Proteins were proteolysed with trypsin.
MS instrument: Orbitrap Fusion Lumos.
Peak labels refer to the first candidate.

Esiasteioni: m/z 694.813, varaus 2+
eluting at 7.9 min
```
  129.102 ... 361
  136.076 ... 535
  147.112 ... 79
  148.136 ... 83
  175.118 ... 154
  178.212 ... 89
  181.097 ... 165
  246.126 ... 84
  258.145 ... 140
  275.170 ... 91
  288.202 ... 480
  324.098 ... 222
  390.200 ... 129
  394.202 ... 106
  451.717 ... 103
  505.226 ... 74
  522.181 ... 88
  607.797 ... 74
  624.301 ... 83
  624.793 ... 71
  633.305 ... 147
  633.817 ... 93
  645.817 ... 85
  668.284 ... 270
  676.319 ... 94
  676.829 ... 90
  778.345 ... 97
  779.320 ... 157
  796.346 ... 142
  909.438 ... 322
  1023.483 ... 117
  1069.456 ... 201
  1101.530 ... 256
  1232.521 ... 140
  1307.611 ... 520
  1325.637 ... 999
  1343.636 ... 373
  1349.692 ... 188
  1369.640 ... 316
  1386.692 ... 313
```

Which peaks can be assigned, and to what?
147.112 y(1) +K | 275.170 y(2) +Q | 390.200 y(3) +D | 505.226 y(4) +D | 668.284 y(5) +Y | 796.346 y(6) +Q | 909.438 y(7) +L | 1069.456 y(8) +C[Carbamidomethyl] | 1232.521 y(9) +Y | 258.145 y(2)-NH3 | 778.345 y(6)-H2O | 779.320 y(6)-NH3 | 129.102 a(2) | 522.181 int QYDD | 136.076 imm. Y

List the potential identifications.
GVYC[Carbamidomethyl]LQYDDQK (0.99)

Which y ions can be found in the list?
y1, y2, y3, y4, y5, y6, y7, y8 and y9.

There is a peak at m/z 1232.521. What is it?
m/z 1232.521, ion y(9), the last 9 residues (YCLQYDDQK), charge 1+.